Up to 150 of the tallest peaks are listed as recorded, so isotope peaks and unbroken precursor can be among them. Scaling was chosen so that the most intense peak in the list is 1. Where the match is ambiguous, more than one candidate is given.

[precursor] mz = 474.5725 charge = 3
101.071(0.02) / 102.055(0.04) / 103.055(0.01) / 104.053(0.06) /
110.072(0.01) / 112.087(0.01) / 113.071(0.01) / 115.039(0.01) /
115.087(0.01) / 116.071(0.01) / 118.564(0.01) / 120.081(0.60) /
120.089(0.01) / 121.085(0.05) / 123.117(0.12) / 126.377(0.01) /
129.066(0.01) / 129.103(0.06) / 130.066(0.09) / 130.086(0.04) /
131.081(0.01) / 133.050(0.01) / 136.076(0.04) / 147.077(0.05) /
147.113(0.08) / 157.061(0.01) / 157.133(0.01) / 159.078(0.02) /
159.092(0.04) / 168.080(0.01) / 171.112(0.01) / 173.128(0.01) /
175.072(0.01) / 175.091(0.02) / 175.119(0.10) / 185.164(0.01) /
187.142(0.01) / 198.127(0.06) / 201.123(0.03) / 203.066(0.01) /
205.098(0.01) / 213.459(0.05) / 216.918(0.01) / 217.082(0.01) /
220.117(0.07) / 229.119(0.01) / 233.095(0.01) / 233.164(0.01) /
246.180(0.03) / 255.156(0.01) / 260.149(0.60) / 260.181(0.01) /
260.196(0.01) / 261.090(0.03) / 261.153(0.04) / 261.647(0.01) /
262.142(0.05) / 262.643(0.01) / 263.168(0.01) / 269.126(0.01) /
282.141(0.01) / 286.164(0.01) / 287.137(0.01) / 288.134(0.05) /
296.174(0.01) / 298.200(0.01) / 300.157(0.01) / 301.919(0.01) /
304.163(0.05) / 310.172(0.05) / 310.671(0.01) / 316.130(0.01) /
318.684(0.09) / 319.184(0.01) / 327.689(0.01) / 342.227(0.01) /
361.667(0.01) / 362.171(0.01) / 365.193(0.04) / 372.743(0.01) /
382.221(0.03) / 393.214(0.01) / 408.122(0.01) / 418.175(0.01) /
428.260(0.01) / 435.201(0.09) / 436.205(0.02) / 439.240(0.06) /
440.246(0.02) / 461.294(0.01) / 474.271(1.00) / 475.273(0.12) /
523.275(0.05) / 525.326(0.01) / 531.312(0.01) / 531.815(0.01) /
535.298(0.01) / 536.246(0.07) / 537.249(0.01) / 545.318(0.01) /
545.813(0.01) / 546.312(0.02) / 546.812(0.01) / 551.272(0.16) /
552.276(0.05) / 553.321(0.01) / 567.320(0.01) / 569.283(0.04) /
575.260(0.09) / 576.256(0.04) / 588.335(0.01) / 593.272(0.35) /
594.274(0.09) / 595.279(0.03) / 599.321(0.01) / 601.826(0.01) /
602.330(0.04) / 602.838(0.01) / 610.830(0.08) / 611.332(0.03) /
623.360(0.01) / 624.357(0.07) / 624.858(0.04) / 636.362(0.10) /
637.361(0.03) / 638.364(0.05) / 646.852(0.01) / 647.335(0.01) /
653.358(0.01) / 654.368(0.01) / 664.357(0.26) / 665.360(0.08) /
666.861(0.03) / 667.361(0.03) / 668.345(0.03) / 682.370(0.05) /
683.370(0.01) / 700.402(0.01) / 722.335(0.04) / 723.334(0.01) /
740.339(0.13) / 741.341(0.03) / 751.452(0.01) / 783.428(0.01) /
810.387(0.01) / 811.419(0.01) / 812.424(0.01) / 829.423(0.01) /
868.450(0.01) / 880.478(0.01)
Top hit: EPRWLFGTMER 99%
Modified residues: none
Formula: C64H96N18O17S
Mass error: +2.5 ppm
Explained intensity: 41%
Cleavages seen: 7 of 10
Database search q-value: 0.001
Protein match: Choline/ethanolamine kinase (Chkb, O55229)
Species: Mus musculus
Fragment annotation:
imm(F)	120.081
y5	593.272
b5-H2O	664.357
b4-H2O	551.272
y6	740.339
y1	175.119
y5-H2O	575.260
y3	435.201
y5 iso1	594.274
b5-H2O iso1	665.360
y4	536.246
imm(M)	104.053
b4-H2O iso1	552.276
y5-H2O^2+	288.134
b5	682.370
imm(F) iso1	121.085
y2	304.163
y6-H2O	722.335
imm(W)	159.092
b3-H2O	365.193
a1	102.055
b4	569.283
y6 iso1	741.341
int ME	261.090
y5 iso2	595.279
int GT	159.078
y3 iso1	436.205
int FG	205.098
y6-H2O^2+	361.667
b6-H2O	811.419
y4 iso1	537.249
a5	654.368
b7-H2O	868.450
int PRWL	553.321
y6-H2O iso1	723.334
y3-NH3	418.175
imm(R-NH3)	112.087
y2-NH3	287.137
b5 iso1	683.370
int TM	233.095
b6-H2O iso1	812.424
int GT-CO	131.081
y6-H2O^2+ iso1	362.171

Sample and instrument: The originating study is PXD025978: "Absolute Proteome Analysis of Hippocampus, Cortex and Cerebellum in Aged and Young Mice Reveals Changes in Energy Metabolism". The sample analysed here came from Mus musculus. Sample conditions: strain: C57BL/10J; extract: SDS lysate, MED FASP LysC and trypsin digest. Proteolysis was carried out with trypsin. Spectra were recorded on Q Exactive HF using HCD fragmentation.